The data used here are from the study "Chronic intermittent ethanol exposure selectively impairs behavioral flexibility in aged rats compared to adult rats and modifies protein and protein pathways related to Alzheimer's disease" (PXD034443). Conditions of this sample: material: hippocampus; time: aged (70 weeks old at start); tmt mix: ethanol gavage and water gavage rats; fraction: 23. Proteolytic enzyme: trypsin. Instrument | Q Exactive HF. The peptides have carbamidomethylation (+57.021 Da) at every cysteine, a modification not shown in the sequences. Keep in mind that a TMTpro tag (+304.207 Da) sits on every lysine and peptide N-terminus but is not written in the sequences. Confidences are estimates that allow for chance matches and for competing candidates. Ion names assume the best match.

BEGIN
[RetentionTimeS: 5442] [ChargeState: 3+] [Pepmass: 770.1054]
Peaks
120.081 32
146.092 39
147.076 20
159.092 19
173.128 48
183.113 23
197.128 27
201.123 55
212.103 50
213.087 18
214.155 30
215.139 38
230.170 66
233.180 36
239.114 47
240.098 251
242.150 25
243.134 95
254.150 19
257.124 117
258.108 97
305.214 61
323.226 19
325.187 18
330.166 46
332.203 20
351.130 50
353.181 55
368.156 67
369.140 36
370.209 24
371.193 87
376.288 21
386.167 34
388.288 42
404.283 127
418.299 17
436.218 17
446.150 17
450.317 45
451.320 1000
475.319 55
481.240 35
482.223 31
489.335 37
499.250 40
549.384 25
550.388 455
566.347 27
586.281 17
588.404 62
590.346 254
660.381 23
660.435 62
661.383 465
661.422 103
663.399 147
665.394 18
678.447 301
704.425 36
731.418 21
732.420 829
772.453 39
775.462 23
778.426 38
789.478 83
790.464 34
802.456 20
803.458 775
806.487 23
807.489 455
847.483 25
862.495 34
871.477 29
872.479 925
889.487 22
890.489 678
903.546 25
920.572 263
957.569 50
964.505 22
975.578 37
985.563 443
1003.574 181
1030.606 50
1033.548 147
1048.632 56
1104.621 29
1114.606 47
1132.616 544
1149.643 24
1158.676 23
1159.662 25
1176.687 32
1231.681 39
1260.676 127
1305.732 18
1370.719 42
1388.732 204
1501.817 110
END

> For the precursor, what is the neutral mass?
2307.294 Da, where the mass equals 3 times (m/z − 1.00728).

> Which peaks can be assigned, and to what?
y1	451.320
y2	550.388
y3	678.447
y4	807.489
y5	920.572
y6	1048.632
y7	1176.687
y8	1305.732
b1	404.283
b2	475.319
b3	590.346
b4	661.383
b5	732.420
b6	803.458
b7	890.489
b8	1003.574
b9	1132.616
b10	1260.676
b11	1388.732
b12	1501.817
y3-H2O	660.435
y3-NH3	661.422
y4-H2O	789.478
y4-NH3	790.464
y5-NH3	903.546
y7-H2O	1158.676
y7-NH3	1159.662
b7-H2O	872.479
b8-H2O	985.563
b9-H2O	1114.606
b11-H2O	1370.719
a1	376.288
a5	704.425
a6	775.462
a7	862.495
a8	975.578
a9	1104.621
SL-CO internal	173.128
SL-H2O internal	183.113
SL internal	201.123
QL-CO internal	214.155
LE-CO internal	215.139
EQ-H2O internal	240.098
QL internal	242.150
LE internal	243.134
QQ internal	257.124
EQ internal	258.108
SLE internal	330.166
LEQ-H2O internal	353.181
EQQ-H2O internal	368.156
QQL internal	370.209
LEQ internal	371.193
EQQ internal	386.167
LEQQ internal	499.250
intact tag	305.214

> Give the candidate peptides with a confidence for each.
VADAAASLEQQLEQVK
Reliability: 99%

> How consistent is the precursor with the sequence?
Taking 770.1050 as the calculated m/z, the error equals +0.5 ppm.